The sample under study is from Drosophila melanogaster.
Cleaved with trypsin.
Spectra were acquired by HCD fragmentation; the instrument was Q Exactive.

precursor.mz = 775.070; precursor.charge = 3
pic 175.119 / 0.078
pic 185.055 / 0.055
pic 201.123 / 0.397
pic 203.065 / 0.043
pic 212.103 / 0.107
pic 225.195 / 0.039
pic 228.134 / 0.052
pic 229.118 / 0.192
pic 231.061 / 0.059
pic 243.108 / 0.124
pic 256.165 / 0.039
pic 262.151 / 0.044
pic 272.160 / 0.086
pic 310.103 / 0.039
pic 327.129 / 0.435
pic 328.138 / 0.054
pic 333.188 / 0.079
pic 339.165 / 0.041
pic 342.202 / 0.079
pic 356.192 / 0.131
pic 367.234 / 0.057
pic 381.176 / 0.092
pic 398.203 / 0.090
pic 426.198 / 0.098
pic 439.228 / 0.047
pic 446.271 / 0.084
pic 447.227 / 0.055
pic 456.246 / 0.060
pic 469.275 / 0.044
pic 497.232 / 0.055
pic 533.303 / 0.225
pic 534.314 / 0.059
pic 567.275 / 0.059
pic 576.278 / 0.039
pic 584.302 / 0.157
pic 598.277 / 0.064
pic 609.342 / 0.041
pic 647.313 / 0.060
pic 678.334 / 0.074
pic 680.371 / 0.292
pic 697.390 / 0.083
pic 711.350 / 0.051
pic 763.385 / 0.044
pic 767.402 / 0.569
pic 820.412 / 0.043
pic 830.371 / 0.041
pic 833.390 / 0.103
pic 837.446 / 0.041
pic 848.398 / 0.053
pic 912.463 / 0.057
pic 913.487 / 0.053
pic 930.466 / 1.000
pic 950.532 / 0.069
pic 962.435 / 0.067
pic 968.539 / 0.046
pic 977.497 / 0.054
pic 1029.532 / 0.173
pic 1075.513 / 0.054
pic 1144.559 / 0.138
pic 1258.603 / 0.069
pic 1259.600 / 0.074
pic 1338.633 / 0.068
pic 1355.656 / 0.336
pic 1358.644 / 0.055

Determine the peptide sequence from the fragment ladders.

Precursor neutral mass is 2322.188 Da (m/z 775.070, charge state 3+).

The y-ion series, read from the C-terminus, with a start of 19.018 (water plus a proton):
y1 175.119: +156.101 = R
y2 262.151: +87.032 = S
y3 333.188: +71.037 = A
y4 446.271: +113.083 = L/I
y5 533.303: +87.032 = S
y6 680.371: +147.068 = F
y7 767.402: +87.031 = S
y8 930.466: +163.064 = Y
y9 1029.532: +99.066 = V
y10 1144.559: +115.027 = D
y11 1258.603: +114.044 = N
y12 1355.656: +97.053 = P
Interval from the last y ion to the full peptide (MH+): 967.54 = residues left unassigned

b ions: N-terminus first, starting mass one proton (1.007):
b2 229.118: +228.111 = a mass that would fit D + L/I, or E + V, or M + P
b3 342.202: +113.084 = L/I
b4 456.246: +114.044 = N
b5 584.302: +128.056 = Q
b6 697.390: +113.088 = L/I
b(n) 968.539: +271.149 = residues left unassigned

Sequence with mass gaps: <228.111>LNQL<271.149>PNDVYSFSLASR. L is written for L/I.

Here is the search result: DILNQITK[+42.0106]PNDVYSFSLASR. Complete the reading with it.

DI weighs 228.111, for the gap of 228.111.
TK[+42.0106] weighs 271.153, for the gap of 271.149.
Its calculated mass is 2322.186 Da, and the precursor gives 2322.188.

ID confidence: high, 99%
What each peak is: 175.119 (y1+) | 262.151 (y2+) | 333.188 (y3+) | 446.271 (y4+) | 533.303 (y5+) | 680.371 (y6+) | 767.402 (y7+) | 930.466 (y8+) | 1029.532 (y9+) | 1144.559 (y10+) | 1258.603 (y11+) | 1355.656 (y12+) | 678.334 (y12++) | 763.385 (y13++) | 229.118 (b2+) | 342.202 (b3+) | 456.246 (b4+) | 584.302 (b5+) | 697.390 (b6+) | 968.539 (b8+) | 912.463 (y8-H2O+) | 1338.633 (y12-NH3+) | 567.275 (b5-NH3+) | 950.532 (b8-H2O+) | 201.123 (a2+) | 212.103 (int. PN) | 228.134 (int. LN) | 243.108 (int. NQ) | 272.160 (int. TK[+42.0106]) | 327.129 (int. PND) | 356.192 (int. LNQ) | 426.198 (int. PNDV) | 469.275 (int. ILNQ) | 497.232 (int. K[+42.0106]PND) | 1259.600 (y11+ isotope)